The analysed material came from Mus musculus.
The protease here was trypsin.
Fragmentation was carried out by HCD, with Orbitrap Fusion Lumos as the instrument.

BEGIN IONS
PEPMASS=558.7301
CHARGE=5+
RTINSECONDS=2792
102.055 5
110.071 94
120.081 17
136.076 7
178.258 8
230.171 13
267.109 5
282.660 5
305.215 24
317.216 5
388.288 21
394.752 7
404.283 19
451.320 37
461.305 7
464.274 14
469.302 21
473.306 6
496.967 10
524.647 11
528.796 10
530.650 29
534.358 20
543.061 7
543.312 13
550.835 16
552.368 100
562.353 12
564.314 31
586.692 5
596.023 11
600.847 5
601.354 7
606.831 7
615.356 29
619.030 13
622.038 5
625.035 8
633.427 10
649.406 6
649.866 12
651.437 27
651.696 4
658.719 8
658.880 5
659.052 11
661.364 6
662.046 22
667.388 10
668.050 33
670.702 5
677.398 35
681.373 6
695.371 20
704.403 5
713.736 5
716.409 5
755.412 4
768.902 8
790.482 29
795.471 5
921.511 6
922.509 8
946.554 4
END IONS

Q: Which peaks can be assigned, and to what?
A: 451.320: y1 +K(+304.21); 552.368: y2 +T; 651.437: y3 +V; 394.752: y4++ +H; 600.847: y8++; 667.388: y12+++; 404.283: b1 +(+304.21)-V; 564.314: b2 +C(+57.02); 677.398: b3 +L; 790.482: b4 +L; 464.274: b5++ +H; 528.796: b6++ +E; 496.967: b7+++ +K(+304.21); 795.471: b8++ +T; 530.650: b8+++; 596.023: b10+++ +PV; 625.035: b11+++ +S; 668.050: b12+++ +E; 713.736: b13+++ +H; 534.358: y2-H2O; 633.427: y3-H2O; 317.216: y3-H2O++; 649.406: a3; 267.109: int(HE); 562.353: int(EK(+304.21)); 102.055: immonium E; 110.071: immonium H; 305.215: whole tag

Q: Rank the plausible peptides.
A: (+304.21)-VC(+57.02)LLHEK(+304.21)TPVSEHVTK(+304.21) (0.99)

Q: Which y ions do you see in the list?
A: y1, y2, y3, y4, y8 and y12.

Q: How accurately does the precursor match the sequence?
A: Theoretical m/z = 558.7291, thus error = +1.8 ppm.